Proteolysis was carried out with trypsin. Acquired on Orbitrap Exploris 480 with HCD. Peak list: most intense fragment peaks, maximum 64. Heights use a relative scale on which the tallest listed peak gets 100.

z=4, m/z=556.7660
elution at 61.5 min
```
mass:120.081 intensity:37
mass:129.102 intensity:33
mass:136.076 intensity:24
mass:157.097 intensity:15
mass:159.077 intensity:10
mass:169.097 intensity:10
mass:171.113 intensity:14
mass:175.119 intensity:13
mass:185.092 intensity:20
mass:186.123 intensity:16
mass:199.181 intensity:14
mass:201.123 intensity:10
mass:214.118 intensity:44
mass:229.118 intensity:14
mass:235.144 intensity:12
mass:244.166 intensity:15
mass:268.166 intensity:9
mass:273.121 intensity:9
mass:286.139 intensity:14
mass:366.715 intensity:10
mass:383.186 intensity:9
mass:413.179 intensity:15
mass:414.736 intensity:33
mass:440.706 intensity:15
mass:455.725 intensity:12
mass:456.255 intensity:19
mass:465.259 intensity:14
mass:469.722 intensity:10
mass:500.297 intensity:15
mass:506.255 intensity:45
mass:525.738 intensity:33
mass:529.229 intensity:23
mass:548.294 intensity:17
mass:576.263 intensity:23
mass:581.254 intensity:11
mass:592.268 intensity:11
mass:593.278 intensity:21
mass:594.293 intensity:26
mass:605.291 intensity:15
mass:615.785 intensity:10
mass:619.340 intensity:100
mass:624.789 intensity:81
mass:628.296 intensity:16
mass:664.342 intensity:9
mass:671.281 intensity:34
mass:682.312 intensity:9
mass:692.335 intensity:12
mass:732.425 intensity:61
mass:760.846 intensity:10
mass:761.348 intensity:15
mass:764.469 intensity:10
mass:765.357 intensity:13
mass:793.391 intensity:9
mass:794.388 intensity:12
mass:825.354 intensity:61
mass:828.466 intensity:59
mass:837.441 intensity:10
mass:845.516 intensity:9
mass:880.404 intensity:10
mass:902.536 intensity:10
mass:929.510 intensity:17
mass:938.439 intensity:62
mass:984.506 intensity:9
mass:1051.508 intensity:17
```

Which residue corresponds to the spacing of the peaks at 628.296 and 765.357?
Observed difference: 137.061. Matching residue: histidine (H). Residue mass: 137.059.

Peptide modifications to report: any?
Yes, record carbamidomethylation on C19.

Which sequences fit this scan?
VNVEYVSANPTGPMHVGHC[Carbamidomethyl]R (confidence 0.99)

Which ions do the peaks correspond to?
175.12 y1 | 529.23 y4 | 628.30 y5 | 765.36 y6 | 383.19 y6++ | 525.74 y9++ | 576.26 y10++ | 624.79 y11++ | 760.85 y14++ | 214.12 b2 | 605.29 b5 | 615.79 y11-H2O++ | 186.12 a2 | 273.12 int SAN | 136.08 Y immonium | 761.35 y14++ isotope
Looks chimeric with: M[Oxidation]LSHGEPGLIINTGSK/3 at m/z 557.29, with 506.26 y5 | 619.34 y6 | 671.28 b6 | 732.43 y7 | 825.35 b8 | 902.54 y9 | 938.44 b9